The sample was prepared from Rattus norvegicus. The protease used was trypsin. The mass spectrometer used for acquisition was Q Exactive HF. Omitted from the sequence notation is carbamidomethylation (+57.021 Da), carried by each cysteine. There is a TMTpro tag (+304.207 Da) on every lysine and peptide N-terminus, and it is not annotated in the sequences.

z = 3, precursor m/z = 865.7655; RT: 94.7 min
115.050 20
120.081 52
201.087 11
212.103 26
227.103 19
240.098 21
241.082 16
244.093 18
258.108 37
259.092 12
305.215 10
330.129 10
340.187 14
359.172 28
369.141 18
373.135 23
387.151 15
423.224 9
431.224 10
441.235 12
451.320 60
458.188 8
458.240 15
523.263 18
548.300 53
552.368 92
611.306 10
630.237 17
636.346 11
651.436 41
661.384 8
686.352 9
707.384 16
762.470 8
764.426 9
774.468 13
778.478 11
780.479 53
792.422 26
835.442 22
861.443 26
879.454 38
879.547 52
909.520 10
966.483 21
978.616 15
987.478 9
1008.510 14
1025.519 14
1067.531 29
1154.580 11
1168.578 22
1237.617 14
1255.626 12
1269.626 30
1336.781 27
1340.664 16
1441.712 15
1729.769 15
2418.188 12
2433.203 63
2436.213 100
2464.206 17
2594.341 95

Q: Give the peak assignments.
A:
| m/z | ion |
|---|---|
| 523.263 | y4 |
| 636.346 | y5 +I |
| 707.384 | y6 +A |
| 835.442 | y7 +Q |
| 966.483 | y8 +M |
| 1067.531 | y9 +T |
| 1168.578 | y10 +T |
| 1269.626 | y11 +T |
| 1340.664 | y12 +A |
| 1441.712 | y13 +T |
| 548.300 | b2 +EN |
| 792.422 | b4 +PF |
| 879.454 | b5 +S |
| 1154.580 | b7 +FQ |
| 1255.626 | b8 +T |
| 861.443 | b5-H2O |
| 1008.510 | b6-H2O |
| 1237.617 | b8-H2O |
| 764.426 | a4 |
| 359.172 | int NPF |
| 120.081 | immonium F |
| 305.215 | intact tag |

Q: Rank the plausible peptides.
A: ENPFSFQTATTTMQAISNFR
P(correct): 99%

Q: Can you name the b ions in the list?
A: b2, b4, b5, b7 and b8.

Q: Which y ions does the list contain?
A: y4, y5, y6, y7, y8, y9, y10, y11, y12 and y13.

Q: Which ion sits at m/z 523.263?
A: m/z 523.263: y4, the last 4 residues (SNFR), charge 1+.